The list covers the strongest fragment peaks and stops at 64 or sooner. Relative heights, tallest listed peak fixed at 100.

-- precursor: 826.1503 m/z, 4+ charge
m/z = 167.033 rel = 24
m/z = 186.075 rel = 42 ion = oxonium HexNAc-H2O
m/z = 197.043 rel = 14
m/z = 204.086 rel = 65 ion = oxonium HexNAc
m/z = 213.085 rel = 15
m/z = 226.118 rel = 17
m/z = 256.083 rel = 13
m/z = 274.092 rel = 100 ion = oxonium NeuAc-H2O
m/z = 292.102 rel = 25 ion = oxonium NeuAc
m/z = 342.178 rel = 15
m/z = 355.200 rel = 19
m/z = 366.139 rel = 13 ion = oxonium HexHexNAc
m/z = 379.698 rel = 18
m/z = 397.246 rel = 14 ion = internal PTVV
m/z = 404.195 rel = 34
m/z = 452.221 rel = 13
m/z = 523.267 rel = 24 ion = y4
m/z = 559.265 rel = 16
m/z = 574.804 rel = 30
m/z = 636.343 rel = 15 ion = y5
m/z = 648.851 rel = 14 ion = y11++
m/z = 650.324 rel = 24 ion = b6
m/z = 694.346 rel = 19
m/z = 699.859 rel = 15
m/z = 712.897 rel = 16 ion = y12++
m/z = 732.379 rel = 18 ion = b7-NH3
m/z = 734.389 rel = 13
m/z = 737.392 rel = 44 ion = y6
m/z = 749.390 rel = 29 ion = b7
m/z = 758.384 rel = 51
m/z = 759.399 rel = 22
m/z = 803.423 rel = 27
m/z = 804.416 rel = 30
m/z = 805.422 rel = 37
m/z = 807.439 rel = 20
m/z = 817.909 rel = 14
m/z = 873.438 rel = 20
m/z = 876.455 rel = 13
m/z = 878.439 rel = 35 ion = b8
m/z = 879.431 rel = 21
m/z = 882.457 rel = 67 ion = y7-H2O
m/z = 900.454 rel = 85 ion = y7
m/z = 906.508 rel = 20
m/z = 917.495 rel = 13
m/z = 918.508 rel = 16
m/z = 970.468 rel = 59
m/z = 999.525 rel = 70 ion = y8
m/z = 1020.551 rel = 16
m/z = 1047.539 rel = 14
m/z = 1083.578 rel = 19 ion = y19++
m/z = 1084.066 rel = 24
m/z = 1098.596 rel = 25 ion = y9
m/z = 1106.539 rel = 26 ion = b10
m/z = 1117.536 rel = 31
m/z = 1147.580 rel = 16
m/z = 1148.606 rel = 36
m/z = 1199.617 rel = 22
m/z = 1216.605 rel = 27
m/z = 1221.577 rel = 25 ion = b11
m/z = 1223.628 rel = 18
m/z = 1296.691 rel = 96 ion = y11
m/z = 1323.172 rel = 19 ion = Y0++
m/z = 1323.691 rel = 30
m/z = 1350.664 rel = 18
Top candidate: VENHGLVELDDKPTVVYTISNFR with O-linked sugar of composition HexNAc1Hex1NeuAc1 (+656.228 Da); the site is not settled
ID confidence: 0.90

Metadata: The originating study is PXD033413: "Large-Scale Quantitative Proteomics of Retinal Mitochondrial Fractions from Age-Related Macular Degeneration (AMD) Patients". Source species: Homo sapiens. Protease used: trypsin. Run on Orbitrap Fusion Lumos.